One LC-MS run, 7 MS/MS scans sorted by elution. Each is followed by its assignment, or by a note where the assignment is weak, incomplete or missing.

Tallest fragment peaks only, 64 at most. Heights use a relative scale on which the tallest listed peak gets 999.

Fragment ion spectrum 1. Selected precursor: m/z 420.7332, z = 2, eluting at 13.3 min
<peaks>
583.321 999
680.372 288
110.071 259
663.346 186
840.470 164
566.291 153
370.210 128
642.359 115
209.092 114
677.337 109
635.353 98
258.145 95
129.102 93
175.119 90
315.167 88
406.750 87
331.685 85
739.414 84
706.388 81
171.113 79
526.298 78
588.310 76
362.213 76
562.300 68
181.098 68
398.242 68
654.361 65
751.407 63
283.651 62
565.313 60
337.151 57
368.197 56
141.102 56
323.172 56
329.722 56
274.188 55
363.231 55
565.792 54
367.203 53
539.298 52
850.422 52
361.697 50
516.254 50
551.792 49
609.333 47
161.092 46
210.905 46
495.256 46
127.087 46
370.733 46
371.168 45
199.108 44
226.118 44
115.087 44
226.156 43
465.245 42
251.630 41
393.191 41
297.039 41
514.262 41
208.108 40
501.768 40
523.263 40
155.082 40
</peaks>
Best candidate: TPKAQGPAA, almost certain
Formula: C36H61N11O12
Marked peaks: 583.321 b6+; 680.372 b7+; 663.346 b7-NH3+; 566.291 b6-NH3+; 370.210 y8++; 642.359 y7+; 258.145 y3+; 315.167 y4+; 331.685 b7-H2O++; 739.414 y8+; 171.113 a2+; 526.298 b5+; 181.098 b2-H2O+; 398.242 b4+; 751.407 b8+; 283.651 b6-NH3++; 565.313 b6-H2O+; 367.203 b8-H2O++; 361.697 y8-NH3++; 161.092 y2+; 127.087 internal-GP-CO; 199.108 b2+; 226.118 internal-GPA; 226.156 internal-PK; 514.262 y6+; 155.082 internal-GP

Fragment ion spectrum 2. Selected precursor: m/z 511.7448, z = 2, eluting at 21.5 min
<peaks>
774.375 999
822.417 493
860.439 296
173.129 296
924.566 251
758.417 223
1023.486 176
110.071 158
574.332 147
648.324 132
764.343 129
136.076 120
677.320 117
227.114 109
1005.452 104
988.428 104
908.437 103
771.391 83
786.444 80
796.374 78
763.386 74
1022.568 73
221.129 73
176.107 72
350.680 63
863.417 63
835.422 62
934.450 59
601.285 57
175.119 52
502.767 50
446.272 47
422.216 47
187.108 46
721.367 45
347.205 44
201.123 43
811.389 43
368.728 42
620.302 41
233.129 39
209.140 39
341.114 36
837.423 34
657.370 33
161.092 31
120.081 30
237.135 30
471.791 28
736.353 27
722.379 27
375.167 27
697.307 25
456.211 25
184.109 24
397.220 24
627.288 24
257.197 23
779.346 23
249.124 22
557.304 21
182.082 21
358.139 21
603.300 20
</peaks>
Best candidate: NPYHNAVHA, highly likely
Formula: C45H63N15O13
Marked peaks: 110.071 immonium H; 648.324 y6+; 136.076 immonium Y; 227.114 y2+; 908.437 y8+; 796.374 b7+; 811.389 y7+; 375.167 b3+; 697.307 b6+; 184.109 a2+; 397.220 y4+; 779.346 b7-NH3+; 358.139 b3-NH3+
Probable co-eluting peptide: YPGATHHVAA, 2+, precursor 512.25. Ions: 161.092 y2+; 627.288 b6+; 763.386 y8+; 860.439 y9+; 863.417 b8+; 934.450 b9+

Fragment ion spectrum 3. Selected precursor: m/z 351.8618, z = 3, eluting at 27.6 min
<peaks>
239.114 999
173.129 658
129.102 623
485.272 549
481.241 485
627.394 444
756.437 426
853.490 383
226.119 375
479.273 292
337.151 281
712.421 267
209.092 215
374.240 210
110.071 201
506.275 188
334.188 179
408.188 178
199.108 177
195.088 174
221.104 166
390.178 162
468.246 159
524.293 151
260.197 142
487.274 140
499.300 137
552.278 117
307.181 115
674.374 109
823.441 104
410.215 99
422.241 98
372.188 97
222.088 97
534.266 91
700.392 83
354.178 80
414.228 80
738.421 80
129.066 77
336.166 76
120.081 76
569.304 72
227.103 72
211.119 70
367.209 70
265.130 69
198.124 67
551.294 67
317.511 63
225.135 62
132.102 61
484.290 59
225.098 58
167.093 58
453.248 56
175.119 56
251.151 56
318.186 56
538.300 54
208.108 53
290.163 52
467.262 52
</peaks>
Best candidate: THLEAQNKI, about even; or THIEAQNKI, about even
Marked peaks for the leading candidate: 239.114 b2+; 485.272 y4-NH3+; 481.241 b4+; 374.240 y3+; 110.071 immonium H; 334.188 b3-H2O+; 221.104 b2-H2O+; 260.197 y2+; 552.278 b5+; 534.266 b5-H2O+; 211.119 a2+; 132.102 y1+; 484.290 y4-H2O+; 453.248 a4+

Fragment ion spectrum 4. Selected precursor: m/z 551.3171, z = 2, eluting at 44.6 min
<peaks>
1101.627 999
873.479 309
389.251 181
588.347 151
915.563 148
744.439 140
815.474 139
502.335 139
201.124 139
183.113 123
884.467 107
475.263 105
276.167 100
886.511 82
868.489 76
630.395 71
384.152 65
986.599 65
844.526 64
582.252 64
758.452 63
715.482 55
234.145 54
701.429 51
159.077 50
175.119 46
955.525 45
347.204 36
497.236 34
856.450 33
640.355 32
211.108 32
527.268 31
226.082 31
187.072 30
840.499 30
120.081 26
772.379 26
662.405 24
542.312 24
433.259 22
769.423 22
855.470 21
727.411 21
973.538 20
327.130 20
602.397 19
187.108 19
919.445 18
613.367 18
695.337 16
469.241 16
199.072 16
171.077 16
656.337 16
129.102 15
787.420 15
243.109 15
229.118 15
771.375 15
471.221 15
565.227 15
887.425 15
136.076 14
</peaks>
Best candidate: DAAEIRLVSK, almost certain
Formula: C47H84N14O16
Marked peaks: 1101.627 precursor+; 915.563 y8+; 868.489 b8+; 986.599 y9+; 844.526 y7+; 715.482 y6+; 234.145 y2+; 159.077 a2+; 955.525 b9+; 187.072 b2+; 840.499 a8+; 542.312 precursor-H2O++; 769.423 b7+; 602.397 y5+; 656.337 b6+; 129.102 y1-H2O+
Probable co-eluting peptide: ESAGGLIQTAR, 2+, precursor 551.80. Ions: 175.119 y1+; 347.204 y3+; 475.263 y4+; 588.347 y5+; 701.429 y6+; 758.452 y7+; 815.474 y8+; 886.511 y9+; 973.538 y10+

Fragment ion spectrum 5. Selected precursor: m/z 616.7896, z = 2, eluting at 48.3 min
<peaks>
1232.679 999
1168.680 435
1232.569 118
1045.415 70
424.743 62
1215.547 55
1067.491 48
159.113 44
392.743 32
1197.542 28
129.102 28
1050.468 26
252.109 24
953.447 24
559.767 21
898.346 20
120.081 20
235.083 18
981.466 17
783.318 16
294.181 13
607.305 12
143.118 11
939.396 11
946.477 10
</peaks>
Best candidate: NHEDKEWKF, highly likely
Formula: C56H77N15O17
Marked peaks: 1232.569 precursor+; 1067.491 b8+; 1050.468 b8-NH3+; 252.109 b2+; 559.767 y8++; 120.081 immonium F; 235.083 b2-NH3+; 981.466 y7+; 294.181 y2+; 939.396 b7+

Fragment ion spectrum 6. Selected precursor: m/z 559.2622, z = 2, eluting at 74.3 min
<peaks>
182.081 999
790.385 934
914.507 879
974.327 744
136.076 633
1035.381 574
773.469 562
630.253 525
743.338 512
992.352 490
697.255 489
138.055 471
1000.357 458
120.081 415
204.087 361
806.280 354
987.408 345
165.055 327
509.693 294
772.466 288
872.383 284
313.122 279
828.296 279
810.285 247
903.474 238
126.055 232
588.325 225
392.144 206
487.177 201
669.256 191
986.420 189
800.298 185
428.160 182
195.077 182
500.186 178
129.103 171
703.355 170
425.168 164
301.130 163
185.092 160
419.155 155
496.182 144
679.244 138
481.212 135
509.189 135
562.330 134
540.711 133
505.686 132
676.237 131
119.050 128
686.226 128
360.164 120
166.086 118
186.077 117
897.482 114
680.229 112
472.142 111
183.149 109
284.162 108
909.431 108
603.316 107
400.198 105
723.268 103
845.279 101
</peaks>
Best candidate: YHVDDLENL, highly likely
Formula: C49H72N12O18
Marked peaks: 136.076 immonium Y; 630.253 b5+; 743.338 b6+; 872.383 b7+; 986.420 b8+; 301.130 b2+; 400.198 b3+

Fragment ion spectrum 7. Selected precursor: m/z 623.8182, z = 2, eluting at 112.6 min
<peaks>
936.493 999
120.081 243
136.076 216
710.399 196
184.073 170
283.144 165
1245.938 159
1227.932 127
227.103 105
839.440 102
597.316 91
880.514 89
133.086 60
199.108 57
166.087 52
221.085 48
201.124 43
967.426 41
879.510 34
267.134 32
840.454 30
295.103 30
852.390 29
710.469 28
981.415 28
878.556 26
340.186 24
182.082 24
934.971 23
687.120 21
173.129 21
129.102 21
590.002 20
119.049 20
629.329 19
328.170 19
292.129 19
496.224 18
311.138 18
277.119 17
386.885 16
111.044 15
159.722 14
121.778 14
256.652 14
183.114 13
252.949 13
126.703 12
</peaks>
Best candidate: FYPELFRQF, almost certain
Formula: C63H83N13O14
Marked peaks: 936.493 y7+; 120.081 immonium F; 136.076 immonium Y; 710.399 y5+; 283.144 a2+; 227.103 internal-PE; 839.440 y6+; 597.316 y4+; 199.108 internal-PE-CO; 166.087 y1+; 340.186 internal-PEL; 311.138 b2+; 277.119 y2-NH3+

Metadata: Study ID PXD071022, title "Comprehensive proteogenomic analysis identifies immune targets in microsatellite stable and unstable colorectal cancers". The biological material was derived from Homo sapiens. Sample details: material: primary tumor tissue (colon); clinical group: colorectal adenocarcinoma; extract: HLA class I peptides (W6/32 immunoprecipitation). The peptides were measured without protease digestion. The instrument was Orbitrap Ascend.